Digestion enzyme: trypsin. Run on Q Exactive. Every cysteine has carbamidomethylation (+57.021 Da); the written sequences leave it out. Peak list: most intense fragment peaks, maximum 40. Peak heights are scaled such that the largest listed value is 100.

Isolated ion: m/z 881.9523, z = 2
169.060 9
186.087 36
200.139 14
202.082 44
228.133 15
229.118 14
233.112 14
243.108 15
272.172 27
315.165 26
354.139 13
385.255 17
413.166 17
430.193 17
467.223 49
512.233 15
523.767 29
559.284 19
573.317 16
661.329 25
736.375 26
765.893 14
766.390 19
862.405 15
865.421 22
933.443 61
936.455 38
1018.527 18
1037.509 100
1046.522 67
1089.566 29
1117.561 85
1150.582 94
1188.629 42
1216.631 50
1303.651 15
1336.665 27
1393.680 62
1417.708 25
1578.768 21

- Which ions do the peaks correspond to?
  233.112 (y2), 661.329 (b5), 862.405 (b7), 933.443 (b8), 467.223 (b8^2), 1046.522 (b9), 523.767 (b9^2), 1117.561 (b10), 559.284 (b10^2), 1216.631 (b11), 1303.651 (b12), 1417.708 (b13), 765.893 (b14^2), 1018.527 (a9), 1089.566 (a10), 1188.629 (a11), 315.165 (internal SNL), 430.193 (internal SNLD), 766.390 (b14^2 iso1)

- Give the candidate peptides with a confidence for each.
  RDFIESNALAVSNLDV - 0.99
Likely also present: GQGQGWLTAEYGMLPR/2 at m/z 882.43, with 186.087 (b2), 243.108 (b3), 272.172 (y2), 385.255 (y3), 573.317 (y5), 736.375 (y6), 865.421 (y7), 936.455 (y8), 1037.509 (y9), 1150.582 (y10), 1336.665 (y11), 1578.768 (y14)